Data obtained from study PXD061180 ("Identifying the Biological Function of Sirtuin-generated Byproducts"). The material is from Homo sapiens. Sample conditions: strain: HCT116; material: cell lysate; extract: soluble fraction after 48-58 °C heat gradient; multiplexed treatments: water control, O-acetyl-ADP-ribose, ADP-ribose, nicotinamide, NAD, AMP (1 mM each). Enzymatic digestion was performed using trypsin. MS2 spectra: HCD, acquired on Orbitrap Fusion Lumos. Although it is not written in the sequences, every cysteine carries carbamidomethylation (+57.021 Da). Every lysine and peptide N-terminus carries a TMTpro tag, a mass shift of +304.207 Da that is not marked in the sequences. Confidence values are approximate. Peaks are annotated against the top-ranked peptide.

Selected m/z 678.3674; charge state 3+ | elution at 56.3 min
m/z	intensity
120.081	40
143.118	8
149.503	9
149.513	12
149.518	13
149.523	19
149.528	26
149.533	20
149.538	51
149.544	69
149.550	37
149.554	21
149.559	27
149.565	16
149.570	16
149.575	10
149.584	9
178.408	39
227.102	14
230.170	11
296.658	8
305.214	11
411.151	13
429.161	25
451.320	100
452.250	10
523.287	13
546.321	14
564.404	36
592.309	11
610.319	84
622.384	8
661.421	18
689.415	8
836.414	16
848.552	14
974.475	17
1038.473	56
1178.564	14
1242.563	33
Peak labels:
451.320,y1 +K
564.404,y2 +L
848.552,y5 +GIN
452.250,b1 +M[+15.9949]
523.287,b2 +A
610.319,b3 +S
836.414,b5 +PE
1038.473,b7 +SD
1242.563,b9 +FG
661.421,y3-NH3
546.321,b3-CH4SO
592.309,b3-H2O
974.475,b7-CH4SO
1178.564,b9-CH4SO
227.102,int PE
429.161,int PESD
120.081,immonium F
305.214,cleaved tag
Call: M[+15.9949]ASPESDFGINLK - 99%
PTMs: oxidation on M1; Calculated mass: 2032.0796 Da; Precursor error: +0.4 ppm; Share of listed intensity explained: 54%; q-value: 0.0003; Protein's organism: Homo sapiens; Neutral mass: 2032.080 Da; Specificity: one end was not made by the enzyme; Order not shown by the fragments: P4-E5, S6-D7, I10-N11